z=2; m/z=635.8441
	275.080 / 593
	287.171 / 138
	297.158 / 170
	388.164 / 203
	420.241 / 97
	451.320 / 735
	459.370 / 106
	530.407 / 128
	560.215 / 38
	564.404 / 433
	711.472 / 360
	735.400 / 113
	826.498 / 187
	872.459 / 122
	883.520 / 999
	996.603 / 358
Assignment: NC[Carbamidomethyl]IGDFLK[TMTpro] (confidence 99%)
PTMs: carbamidomethylation on C2 and a TMTpro tag on K8
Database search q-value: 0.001
Protein: Cullin-associated NEDD8-dissociated protein 1 (CAND1, Q86VP6)
Residues: 1006-1013
Taxon: Homo sapiens
Residues whose order the peaks leave open: N1-C2
Assignments: y1 at 451.32; y2 at 564.40; y3 at 711.47; y4 at 826.50; y5 at 883.52; y6 at 996.60; b2 at 275.08; b3 at 388.16; b5 at 560.22

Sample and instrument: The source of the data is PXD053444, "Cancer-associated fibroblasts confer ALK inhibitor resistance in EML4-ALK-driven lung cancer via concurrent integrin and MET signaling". The biological source of the sample is Homo sapiens. The proteins underwent trypsin digestion. Data were collected on Q Exactive.